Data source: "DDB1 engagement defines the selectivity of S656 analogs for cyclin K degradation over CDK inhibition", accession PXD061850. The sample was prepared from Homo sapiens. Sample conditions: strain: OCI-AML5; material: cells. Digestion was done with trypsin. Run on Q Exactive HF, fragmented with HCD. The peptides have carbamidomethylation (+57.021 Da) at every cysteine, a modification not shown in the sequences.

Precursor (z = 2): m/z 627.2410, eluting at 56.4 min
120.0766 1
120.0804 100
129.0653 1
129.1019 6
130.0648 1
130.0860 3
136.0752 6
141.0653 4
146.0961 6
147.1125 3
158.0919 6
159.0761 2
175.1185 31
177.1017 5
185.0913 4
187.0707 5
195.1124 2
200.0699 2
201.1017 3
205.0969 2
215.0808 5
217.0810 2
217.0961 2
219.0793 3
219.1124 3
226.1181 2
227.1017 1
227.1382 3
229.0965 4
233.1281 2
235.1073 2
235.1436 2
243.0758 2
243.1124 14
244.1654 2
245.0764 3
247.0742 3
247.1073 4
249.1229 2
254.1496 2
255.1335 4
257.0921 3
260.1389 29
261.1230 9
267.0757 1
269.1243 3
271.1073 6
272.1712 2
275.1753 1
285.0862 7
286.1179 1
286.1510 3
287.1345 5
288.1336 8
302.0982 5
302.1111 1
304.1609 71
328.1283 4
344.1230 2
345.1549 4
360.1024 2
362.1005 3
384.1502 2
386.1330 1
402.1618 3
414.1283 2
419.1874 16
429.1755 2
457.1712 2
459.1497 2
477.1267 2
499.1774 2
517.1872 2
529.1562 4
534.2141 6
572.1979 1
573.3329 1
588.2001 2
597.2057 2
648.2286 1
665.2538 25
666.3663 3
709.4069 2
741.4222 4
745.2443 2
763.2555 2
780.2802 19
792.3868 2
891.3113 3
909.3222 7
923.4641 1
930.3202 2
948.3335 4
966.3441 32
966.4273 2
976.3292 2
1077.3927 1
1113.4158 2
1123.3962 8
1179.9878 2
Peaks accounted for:
* 175.1185 = y1 +R
* 304.1609 = y2 +E
* 419.1874 = y3 +D
* 534.2141 = y4 +D
* 665.2538 = y5 +M
* 780.2802 = y6 +D
* 909.3222 = y7 +E
* 966.3441 = y8 +G
* 1113.4158 = y9 +F
* 141.0653 = b1 +(+26)-N
* 288.1336 = b2 +F
* 345.1549 = b3 +G
* 158.0919 = y1-NH3
* 286.1510 = y2-H2O
* 287.1345 = y2-NH3
* 402.1618 = y3-NH3
* 517.1872 = y4-NH3
* 648.2286 = y5-NH3
* 763.2555 = y6-NH3
* 891.3113 = y7-H2O
* 948.3335 = y8-H2O
* 271.1073 = b2-NH3
* 328.1283 = b3-NH3
* 457.1712 = b4-NH3
* 572.1979 = b5-NH3
* 260.1389 = a2
* 159.0761 = int GE-CO
* 177.1017 = int FG-CO
* 187.0707 = int GE
* 205.0969 = int FG
* 217.0810 = int ED-CO
* 219.0793 = int DM-CO
* 245.0764 = int ED
* 247.0742 = int DM
* 302.0982 = int GED
* 360.1024 = int DDE
* 362.1005 = int DMD
* 477.1267 = int DMDD
* 120.0804 = F immonium
Match: (+26)-NFGEDMDDER (0.80)